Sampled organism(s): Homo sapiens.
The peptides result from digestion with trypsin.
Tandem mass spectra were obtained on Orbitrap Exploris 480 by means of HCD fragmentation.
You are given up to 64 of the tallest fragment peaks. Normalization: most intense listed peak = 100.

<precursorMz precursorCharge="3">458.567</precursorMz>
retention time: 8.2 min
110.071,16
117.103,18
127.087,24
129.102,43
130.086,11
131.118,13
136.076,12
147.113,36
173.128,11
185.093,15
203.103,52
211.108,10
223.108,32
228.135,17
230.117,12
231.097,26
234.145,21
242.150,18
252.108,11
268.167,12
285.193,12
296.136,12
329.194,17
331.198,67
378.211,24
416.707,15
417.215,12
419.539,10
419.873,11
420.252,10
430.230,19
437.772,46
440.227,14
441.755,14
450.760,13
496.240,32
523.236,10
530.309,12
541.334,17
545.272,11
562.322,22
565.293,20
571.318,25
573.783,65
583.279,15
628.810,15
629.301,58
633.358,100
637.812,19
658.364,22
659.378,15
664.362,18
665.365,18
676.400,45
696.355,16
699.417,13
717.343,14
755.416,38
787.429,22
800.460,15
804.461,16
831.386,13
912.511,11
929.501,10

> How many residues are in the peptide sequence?
The peptide is 12 residues long.

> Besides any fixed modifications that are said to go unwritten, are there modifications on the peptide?
Yes. Modification(s): carbamidomethylation on C4.

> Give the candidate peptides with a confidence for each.
VQGC(+57.02)ETLRPGEK, 99%

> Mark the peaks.
y10++ 573.783
y11-NH3++ 629.301
y1-H2O 129.102
y1 147.113
y11++ 637.812
y4 430.230
b2 228.135
y7 800.460
y11-H2O++ 628.810
internal-RPGE 440.227
y6 699.417
y9++ 545.272
y1-NH3 130.086
b2-NH3 211.108
y8 929.501

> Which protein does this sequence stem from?
Semaphorin-4A (SEMA4A, Q9H3S1), residues 716 to 727.

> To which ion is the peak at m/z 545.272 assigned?
The ion y9++ accounts for m/z 545.272: the last 9 residues (CETLRPGEK), charge 2+.

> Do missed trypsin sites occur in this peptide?
Missed sites: 0.

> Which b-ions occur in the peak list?
b2.